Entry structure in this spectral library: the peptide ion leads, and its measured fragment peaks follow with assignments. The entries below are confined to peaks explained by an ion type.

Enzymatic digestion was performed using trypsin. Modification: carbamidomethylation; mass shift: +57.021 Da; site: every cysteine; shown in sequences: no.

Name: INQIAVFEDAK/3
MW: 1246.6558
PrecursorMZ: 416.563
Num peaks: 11
147.116 44 y1+
218.143 39 y2+
228.138 36 b2+
333.171 43 y3+
339.171 28 b3-NH3+
356.193 100 b3+
444.217 23 y4-H2O+
462.209 31 y4+
540.305 14 b5+
609.283 73 y5+
779.419 23 y7+
Confidence: confident

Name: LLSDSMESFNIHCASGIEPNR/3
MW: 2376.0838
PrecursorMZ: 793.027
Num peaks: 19
175.124 15 y1+
199.186 94 a2+
227.180 26 b2+
261.091 14 internal ME
272.092 22 internal SDS-H2O
272.141 17 y2-NH3+
290.103 38 internal SDS
348.126 14 internal SME
349.152 14 internal SFN
369.192 42 y3-NH3+
386.219 100 y3+
515.250 11 y4+
685.359 24 y6+
772.394 17 y7+
843.438 19 y8+
1003.447 99 y9+
1140.521 61 y10+
1253.615 10 y11+
1367.635 15 y12+
Confidence: confident